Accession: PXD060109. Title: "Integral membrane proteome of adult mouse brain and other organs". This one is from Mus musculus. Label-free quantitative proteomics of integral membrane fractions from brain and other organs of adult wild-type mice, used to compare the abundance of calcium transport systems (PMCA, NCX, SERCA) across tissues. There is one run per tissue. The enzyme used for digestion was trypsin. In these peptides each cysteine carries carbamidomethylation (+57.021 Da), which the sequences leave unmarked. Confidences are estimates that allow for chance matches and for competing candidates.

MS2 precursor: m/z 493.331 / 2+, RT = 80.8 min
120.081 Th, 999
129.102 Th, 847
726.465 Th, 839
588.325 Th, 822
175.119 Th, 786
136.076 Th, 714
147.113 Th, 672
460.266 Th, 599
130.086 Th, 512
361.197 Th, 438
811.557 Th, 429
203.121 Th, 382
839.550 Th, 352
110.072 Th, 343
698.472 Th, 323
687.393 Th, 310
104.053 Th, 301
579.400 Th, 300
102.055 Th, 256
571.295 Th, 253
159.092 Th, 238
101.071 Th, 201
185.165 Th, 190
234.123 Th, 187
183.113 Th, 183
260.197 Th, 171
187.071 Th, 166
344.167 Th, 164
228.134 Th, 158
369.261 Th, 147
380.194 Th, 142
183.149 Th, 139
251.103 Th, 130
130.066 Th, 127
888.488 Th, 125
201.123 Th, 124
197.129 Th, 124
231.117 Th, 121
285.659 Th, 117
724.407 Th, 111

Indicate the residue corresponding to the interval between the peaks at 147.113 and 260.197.
The two peaks differ by 113.084; this matches leucine or isoleucine (L/I), residue mass 113.084.

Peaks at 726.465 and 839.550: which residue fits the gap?
Gap: 113.085 | Match: leucine or isoleucine (L/I) | Residue mass: 113.084

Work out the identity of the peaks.
y1 at 147.113; y2 at 260.197; b3 at 369.261; b5 at 579.400; b6 at 726.465; b7 at 839.550; y1-H2O at 129.102; y1-NH3 at 130.086; a2 at 185.165; a6 at 698.472; a7 at 811.557; imm F at 120.081

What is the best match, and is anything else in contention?
VIRPLFLK
Chance of being right: 98%